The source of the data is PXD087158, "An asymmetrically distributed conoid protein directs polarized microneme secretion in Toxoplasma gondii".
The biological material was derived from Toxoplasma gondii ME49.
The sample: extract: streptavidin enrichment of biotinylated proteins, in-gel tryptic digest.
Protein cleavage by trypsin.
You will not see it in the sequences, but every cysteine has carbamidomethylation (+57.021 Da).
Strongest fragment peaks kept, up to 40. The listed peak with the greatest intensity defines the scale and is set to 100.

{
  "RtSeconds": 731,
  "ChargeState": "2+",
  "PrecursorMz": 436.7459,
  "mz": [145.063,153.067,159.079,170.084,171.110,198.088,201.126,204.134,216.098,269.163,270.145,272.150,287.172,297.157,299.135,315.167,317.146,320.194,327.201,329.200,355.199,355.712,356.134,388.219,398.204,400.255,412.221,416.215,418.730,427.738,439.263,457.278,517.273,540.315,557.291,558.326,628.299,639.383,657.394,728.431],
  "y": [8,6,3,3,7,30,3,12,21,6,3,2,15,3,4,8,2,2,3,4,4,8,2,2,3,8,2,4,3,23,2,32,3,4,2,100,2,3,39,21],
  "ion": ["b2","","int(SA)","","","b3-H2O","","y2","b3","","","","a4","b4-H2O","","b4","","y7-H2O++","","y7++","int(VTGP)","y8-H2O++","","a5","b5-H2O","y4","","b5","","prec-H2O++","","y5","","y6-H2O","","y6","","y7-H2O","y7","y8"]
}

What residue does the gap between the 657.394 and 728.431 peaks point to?
Here the gap is 71.037, a match for alanine (A) with its residue mass of 71.037.

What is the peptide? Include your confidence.
1. GSAVTGPVGK, near certain

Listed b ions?
b2, b3, b4 and b5.